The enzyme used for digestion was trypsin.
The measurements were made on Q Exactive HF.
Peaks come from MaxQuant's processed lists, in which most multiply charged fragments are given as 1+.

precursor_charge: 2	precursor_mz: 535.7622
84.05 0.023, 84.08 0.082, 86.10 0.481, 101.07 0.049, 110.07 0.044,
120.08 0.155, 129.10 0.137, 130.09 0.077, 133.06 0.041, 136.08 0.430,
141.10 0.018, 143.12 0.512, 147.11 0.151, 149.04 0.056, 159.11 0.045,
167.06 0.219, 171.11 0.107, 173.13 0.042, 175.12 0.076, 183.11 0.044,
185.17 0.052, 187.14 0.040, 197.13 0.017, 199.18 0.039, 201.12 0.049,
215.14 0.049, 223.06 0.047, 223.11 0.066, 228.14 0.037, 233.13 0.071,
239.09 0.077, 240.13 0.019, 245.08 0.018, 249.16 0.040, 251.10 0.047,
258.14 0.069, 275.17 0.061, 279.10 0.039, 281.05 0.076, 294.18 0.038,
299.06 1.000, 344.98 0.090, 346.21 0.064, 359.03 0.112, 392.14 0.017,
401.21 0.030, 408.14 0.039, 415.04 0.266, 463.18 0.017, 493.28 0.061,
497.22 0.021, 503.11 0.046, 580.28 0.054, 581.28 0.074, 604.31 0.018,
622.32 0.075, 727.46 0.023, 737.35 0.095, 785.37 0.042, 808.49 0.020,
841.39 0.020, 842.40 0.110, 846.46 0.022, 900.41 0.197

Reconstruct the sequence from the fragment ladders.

With a charge of 2+, the precursor at m/z 535.7622 amounts to 1069.510 Da as a neutral molecule.

y series, reading in from the C-terminus, initial value water plus a proton (19.018):
y1 147.11: +128.09 = K
y2 275.17: +128.06 = Q
y3 346.21: +71.04 = A
y4 493.28: +147.07 = F
y5 622.32: +129.04 = E
y6 737.35: +115.03 = D
y7 900.41: +163.06 = Y
Remainder from the last y ion to MH+: 170.11 = a mass that would fit A + V, or G + L/I

These steps get as far as [170.11 Da]YDEFAQK, leaving the gaps open.

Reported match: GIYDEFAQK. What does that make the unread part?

170.11 = GI (calculated 170.106)
Calculated mass 1069.508 Da; observed 1069.510 Da.

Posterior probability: 99%
Assignments:
147.11 y1
275.17 y2
346.21 y3
493.28 y4
622.32 y5
737.35 y6
900.41 y7
171.11 b2
129.10 y1-H2O
130.09 y1-NH3
258.14 y2-NH3
604.31 y5-H2O
143.12 a2
245.08 internal-DE
251.10 internal-YD-CO
279.10 internal-YD
392.14 internal-DEF
408.14 internal-YDE
463.18 internal-DEFA
84.05 E-H2O immonium
84.08 K-NH3 immonium
86.10 L/I immonium
101.07 Q immonium
120.08 F immonium
136.08 Y immonium